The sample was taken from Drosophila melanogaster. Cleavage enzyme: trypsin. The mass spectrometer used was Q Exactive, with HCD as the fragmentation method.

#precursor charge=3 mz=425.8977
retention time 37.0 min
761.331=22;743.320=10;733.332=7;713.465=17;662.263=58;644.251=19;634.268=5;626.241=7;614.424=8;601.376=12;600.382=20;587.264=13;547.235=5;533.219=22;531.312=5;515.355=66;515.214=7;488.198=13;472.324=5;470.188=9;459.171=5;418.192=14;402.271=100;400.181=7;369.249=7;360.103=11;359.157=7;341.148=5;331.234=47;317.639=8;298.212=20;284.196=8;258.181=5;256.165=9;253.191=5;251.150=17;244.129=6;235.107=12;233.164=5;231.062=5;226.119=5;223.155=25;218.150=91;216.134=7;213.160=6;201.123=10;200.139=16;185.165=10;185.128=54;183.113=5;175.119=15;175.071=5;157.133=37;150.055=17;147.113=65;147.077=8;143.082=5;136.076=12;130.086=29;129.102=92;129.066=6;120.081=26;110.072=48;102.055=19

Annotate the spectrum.
y1 = 147.113, y2 = 218.150, y3 = 331.234, y4 = 402.271, y5 = 515.355, y5++ = 258.181, y6 = 614.424, b2 = 175.071, b4 = 418.192, b5 = 533.219, b6 = 662.263, b7 = 761.331, y1-H2O = 129.102, y1-NH3 = 130.086, y2-H2O = 200.139, y2-NH3 = 201.123, b3-H2O++ = 143.082, b4-H2O = 400.181, b5-H2O = 515.214, b6-H2O = 644.251, b7-H2O = 743.320, a2 = 147.077, a6 = 634.268, a7 = 733.332, internal-IA-CO = 157.133, internal-IA = 185.128, internal-VI-CO = 185.165, internal-VI = 213.160, internal-SK = 216.134, internal-DD = 231.062, internal-KD = 244.129, internal-ALA = 256.165, internal-VIA = 284.196, internal-IAL = 298.212, internal-KDD = 359.157, internal-DDE = 360.103, internal-IALA = 369.249, internal-DDEV = 459.171, internal-KDDE = 488.198, Imm-E = 102.055

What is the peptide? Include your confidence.
SSKDDEVIALAK
Confidence: 0.99

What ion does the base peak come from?
The signal at m/z 402.271 corresponds to y4, namely the last 4 residues (ALAK), charge 1+.